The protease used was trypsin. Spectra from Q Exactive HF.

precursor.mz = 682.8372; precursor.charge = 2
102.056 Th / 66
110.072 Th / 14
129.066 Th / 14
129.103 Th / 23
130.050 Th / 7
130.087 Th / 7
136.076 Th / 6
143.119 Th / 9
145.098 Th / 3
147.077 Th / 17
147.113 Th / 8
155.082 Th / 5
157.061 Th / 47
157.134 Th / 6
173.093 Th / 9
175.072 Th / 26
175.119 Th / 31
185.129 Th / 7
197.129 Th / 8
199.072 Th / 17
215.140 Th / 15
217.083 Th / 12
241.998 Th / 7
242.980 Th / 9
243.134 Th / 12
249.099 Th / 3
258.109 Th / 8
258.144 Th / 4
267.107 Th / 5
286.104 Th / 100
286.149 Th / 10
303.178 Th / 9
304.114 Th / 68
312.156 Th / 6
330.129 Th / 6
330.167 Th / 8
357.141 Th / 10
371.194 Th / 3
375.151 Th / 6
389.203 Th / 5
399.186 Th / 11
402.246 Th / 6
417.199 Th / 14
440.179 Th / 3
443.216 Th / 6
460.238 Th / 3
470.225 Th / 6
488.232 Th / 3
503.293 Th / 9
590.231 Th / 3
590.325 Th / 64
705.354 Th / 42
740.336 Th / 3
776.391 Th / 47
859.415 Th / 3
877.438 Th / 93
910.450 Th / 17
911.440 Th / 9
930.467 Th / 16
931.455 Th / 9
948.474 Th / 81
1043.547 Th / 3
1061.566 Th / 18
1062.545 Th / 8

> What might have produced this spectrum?
1. SSELATADSTVQR	99%

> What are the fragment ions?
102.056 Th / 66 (E immonium)
110.072 Th / 14 (?)
129.066 Th / 14 (?)
129.103 Th / 23 (?)
130.050 Th / 7 (?)
130.087 Th / 7 (?)
136.076 Th / 6 (?)
143.119 Th / 9 (?)
145.098 Th / 3 (int AT-CO)
147.077 Th / 17 (a2)
147.113 Th / 8 (?)
155.082 Th / 5 (int AT-H2O)
157.061 Th / 47 (b2-H2O)
157.134 Th / 6 (int LA-CO)
173.093 Th / 9 (int AT)
175.072 Th / 26 (b2)
175.119 Th / 31 (y1)
185.129 Th / 7 (int LA)
197.129 Th / 8 (?)
199.072 Th / 17 (int SE-H2O)
215.140 Th / 15 (int EL-CO)
217.083 Th / 12 (int SE)
241.998 Th / 7 (?)
242.980 Th / 9 (?)
243.134 Th / 12 (int EL)
249.099 Th / 3 (?)
258.109 Th / 8 (?)
258.144 Th / 4 (?)
267.107 Th / 5 (?)
286.104 Th / 100 (b3-H2O)
286.149 Th / 10 (y2-NH3)
303.178 Th / 9 (y2)
304.114 Th / 68 (b3)
312.156 Th / 6 (int SEL-H2O)
330.129 Th / 6 (?)
330.167 Th / 8 (int SEL)
357.141 Th / 10 (?)
371.194 Th / 3 (?)
375.151 Th / 6 (int TADS)
389.203 Th / 5 (a4)
399.186 Th / 11 (b4-H2O)
402.246 Th / 6 (y3)
417.199 Th / 14 (b4)
440.179 Th / 3 (?)
443.216 Th / 6 (?)
460.238 Th / 3 (a5)
470.225 Th / 6 (b5-H2O)
488.232 Th / 3 (b5)
503.293 Th / 9 (y4)
590.231 Th / 3 (?)
590.325 Th / 64 (y5)
705.354 Th / 42 (y6)
740.336 Th / 3 (?)
776.391 Th / 47 (y7)
859.415 Th / 3 (?)
877.438 Th / 93 (y8)
910.450 Th / 17 (?)
911.440 Th / 9 (?)
930.467 Th / 16 (y9-H2O)
931.455 Th / 9 (y9-NH3)
948.474 Th / 81 (y9)
1043.547 Th / 3 (y10-H2O)
1061.566 Th / 18 (y10)
1062.545 Th / 8 (?)

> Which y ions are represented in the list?
y1, y2, y3, y4, y5, y6, y7, y8, y9 and y10.

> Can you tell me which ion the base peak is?
The m/z 286.104 peak is b3-H2O, meaning the first 3 residues (SSE), charge 1+ after loss of water.